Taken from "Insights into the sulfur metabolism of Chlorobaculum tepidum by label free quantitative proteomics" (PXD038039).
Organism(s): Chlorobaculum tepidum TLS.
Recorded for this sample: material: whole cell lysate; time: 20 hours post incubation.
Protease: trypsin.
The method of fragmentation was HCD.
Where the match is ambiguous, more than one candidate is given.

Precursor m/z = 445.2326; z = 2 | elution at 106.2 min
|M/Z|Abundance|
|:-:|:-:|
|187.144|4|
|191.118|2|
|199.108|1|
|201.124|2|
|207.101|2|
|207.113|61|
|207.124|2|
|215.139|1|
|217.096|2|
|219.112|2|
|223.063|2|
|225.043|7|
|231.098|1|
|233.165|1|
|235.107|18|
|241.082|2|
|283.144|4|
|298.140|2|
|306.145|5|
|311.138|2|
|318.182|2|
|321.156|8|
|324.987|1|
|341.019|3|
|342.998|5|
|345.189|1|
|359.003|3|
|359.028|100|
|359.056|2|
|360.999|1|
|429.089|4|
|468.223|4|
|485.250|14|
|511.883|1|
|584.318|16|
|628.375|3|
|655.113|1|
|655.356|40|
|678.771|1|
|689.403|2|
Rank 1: SFAVFYR
ID confidence: very likely, 90%
Formula: C44H60N10O10
Precursor mass error: +1.4 ppm
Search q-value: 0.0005
Fragment annotation: 207.113 [a2]; 655.356 [y5]; 235.107 [b2]; 584.318 [y4]; 485.250 [y3]; 321.156 [y2-NH3]; 306.145 [b3]; 468.223 [y3-NH3]; 283.144 [int(FY-CO)]; 318.182 [int(FAV)]; 191.118 [int(FA-CO)]; 219.112 [int(FA)]; 217.096 [b2-H2O]; 311.138 [int(FY)]